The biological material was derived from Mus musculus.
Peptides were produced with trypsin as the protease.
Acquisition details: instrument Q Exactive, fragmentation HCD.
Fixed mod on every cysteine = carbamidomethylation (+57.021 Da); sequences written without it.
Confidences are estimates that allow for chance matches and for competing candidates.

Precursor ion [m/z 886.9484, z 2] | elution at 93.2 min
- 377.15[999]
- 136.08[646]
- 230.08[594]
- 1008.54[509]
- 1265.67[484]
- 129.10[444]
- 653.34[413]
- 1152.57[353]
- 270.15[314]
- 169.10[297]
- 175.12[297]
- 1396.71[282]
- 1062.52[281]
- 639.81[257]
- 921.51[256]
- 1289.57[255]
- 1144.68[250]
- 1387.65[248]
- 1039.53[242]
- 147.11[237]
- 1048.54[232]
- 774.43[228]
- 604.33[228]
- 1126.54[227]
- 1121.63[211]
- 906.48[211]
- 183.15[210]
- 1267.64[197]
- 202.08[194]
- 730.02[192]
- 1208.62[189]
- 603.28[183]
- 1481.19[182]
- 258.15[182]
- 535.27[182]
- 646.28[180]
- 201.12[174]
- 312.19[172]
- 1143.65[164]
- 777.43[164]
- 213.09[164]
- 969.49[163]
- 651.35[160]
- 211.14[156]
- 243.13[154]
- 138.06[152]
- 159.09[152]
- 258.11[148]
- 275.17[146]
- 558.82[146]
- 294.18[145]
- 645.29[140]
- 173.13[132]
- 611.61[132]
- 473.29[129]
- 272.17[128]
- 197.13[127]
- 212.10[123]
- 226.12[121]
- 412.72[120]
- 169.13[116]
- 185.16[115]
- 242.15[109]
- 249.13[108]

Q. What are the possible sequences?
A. NDFMGSLSFGISELQK
Confidence: 0.90

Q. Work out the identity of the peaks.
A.
129.10,y_1-H2O
147.11,y_1
202.08,a_2
230.08,b_2
258.15,y_2-NH3
275.17,y_2
377.15,b_3
604.33,y_5
774.43,y_7
921.51,y_8
1008.54,y_9
1121.63,y_10
1265.67,y_12
1396.71,y_13